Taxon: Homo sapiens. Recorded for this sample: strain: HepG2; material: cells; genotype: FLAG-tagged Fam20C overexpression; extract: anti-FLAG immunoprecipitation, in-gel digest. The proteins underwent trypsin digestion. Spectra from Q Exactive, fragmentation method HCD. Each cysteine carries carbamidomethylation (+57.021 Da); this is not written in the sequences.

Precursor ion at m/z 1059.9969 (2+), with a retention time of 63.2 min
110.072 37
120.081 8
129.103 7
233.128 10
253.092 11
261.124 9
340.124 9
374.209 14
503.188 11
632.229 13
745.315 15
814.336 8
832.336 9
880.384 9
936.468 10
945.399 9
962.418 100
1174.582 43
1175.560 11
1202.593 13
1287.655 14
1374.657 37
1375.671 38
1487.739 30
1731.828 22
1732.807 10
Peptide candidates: {"YSHDELSILVPLQ[Deamidated]QCCR": 0.45, "YSHDELSILVPLQQ[Deamidated]CCR": 0.40}
Taxon: Homo sapiens
Neutral mass: 2117.979 Da
Fragment matches under the best match: 110.072 = immonium H | 253.092 = int(HD) | 340.124 = int(SHD) | 503.188 = b4 | 632.229 = b5 | 745.315 = b6 | 814.336 = b7-H2O | 945.399 = y7-NH3 | 962.418 = y7 | 1174.582 = y9 | 1287.655 = y10 | 1731.828 = y14